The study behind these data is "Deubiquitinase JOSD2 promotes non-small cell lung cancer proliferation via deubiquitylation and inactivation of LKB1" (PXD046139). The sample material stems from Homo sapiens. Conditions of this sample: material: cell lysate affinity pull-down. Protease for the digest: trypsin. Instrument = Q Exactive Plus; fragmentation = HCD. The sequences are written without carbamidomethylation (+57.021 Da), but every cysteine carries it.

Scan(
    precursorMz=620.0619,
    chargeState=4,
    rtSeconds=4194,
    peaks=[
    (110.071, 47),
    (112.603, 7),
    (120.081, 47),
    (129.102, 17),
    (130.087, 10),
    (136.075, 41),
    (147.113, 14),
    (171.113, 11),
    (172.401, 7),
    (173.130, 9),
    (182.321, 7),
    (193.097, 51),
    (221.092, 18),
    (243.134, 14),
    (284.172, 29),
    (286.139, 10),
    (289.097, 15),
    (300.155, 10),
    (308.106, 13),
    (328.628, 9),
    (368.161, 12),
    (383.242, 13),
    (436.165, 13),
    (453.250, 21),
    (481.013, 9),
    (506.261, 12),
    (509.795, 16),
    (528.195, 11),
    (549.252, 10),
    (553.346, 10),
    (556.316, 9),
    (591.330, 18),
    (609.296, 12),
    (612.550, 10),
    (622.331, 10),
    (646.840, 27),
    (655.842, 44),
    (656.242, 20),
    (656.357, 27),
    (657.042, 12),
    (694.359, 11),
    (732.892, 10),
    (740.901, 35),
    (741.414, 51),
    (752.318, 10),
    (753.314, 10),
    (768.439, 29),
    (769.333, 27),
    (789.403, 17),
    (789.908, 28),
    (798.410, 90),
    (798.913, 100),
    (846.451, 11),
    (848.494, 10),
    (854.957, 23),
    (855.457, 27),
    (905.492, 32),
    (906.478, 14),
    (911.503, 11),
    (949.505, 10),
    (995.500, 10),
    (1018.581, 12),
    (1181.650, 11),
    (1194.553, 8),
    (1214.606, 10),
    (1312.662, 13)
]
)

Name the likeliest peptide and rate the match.
GYFCQLIDGLEYLHSQGIVHK (0.99)

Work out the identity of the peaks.
147.113 -> y_1, 284.172 -> y_2, 383.242 -> y_3, 553.346 -> y_5, 768.439 -> y_7, 905.492 -> y_8, 453.250 -> y_8^2, 1018.581 -> y_9, 509.795 -> y_9^2, 1181.650 -> y_10, 591.330 -> y_10^2, 655.842 -> y_11^2, 740.901 -> y_13^2, 798.410 -> y_14^2, 854.957 -> y_15^2, 911.503 -> y_16^2, 221.092 -> b_2, 368.161 -> b_3, 528.195 -> b_4, 656.242 -> b_5, 769.333 -> b_6, 129.102 -> y_1-H2O, 130.087 -> y_1-NH3, 646.840 -> y_11-H2O^2, 789.403 -> y_14-H2O^2, 789.908 -> y_14-NH3^2, 846.451 -> y_15-NH3^2, 752.318 -> b_6-NH3, 193.097 -> a_2, 171.113 -> GL internal, 243.134 -> LE internal, 286.139 -> IDG internal, 289.097 -> CQ internal, 300.155 -> GLE internal, 308.106 -> FC internal, 436.165 -> FCQ internal, 549.252 -> FCQL internal, 110.071 -> immonium H, 120.081 -> immonium F, 136.075 -> immonium Y, 798.913 -> y_14^2 13C, 855.457 -> y_15^2 13C